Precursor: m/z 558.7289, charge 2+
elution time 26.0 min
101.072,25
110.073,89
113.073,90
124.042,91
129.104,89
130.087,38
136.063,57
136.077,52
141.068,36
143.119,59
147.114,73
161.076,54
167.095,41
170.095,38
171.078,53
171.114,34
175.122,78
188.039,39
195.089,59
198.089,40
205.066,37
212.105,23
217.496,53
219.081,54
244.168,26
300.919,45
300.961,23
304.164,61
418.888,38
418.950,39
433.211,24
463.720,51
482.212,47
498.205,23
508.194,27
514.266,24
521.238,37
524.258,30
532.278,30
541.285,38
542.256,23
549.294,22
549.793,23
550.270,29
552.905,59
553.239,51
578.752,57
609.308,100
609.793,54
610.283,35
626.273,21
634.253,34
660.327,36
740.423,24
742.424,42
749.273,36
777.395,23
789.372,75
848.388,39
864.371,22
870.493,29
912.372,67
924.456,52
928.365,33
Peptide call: GM(ox)GNMQGMM(ox)K
Certainty: very low
Next best: GM(ox)GNMQGM(ox)MK - very low; GMGNMQGM(ox)M(ox)K - very low
Interpreted peaks (top candidate): 147.114: y1, 912.372: y8, 482.212: y4, 198.089: b3-CH4SO, 130.087: y1-NH3, 205.066: b2, 101.072: imm(Q)

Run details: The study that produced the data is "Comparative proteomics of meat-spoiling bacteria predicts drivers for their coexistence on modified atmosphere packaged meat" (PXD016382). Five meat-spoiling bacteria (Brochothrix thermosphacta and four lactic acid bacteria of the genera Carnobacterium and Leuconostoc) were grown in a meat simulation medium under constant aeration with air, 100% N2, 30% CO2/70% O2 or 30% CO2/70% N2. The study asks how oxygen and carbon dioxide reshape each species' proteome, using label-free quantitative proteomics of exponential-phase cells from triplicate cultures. Experimental condition: material: bacterial cells; medium: meat simulation medium; time: exponential growth phase. Proteolysis: trypsin. Acquisition details: instrument Q Exactive HF-X, fragmentation HCD.